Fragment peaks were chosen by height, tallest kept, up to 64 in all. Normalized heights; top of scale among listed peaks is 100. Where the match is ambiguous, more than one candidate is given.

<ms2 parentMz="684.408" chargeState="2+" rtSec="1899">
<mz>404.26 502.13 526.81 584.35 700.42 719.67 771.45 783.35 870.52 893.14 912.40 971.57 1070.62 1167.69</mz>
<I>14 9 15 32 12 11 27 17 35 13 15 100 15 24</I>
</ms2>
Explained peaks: 526.81 -> y10-H2O(2+), 584.35 -> y11(2+), 700.42 -> y6, 771.45 -> y7, 870.52 -> y8, 971.57 -> y9, 1070.62 -> y10, 1167.69 -> y11
Peptide call: VTPVTVANGQIIR (prob. 99%)
Modifications: none | Calculated monoisotopic mass: 1366.7932 Da | Explained intensity: 77% | Cleavages seen: 6 of 12 | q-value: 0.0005 | Precursor neutral mass: 1366.801 Da | Stretches of unproven order: V1-T2, N8-R13

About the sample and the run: The sample material stems from Arabidopsis thaliana. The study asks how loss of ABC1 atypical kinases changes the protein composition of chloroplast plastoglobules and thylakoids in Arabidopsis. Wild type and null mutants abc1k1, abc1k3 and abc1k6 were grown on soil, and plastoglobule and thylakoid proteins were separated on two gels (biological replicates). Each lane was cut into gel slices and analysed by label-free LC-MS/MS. Recorded for this sample: strain: Col-0; time: 2.5 weeks growth; medium: soil, 16 hour photoperiod. Protein digestion was performed with trypsin. The instrument in this experiment was Q Exactive.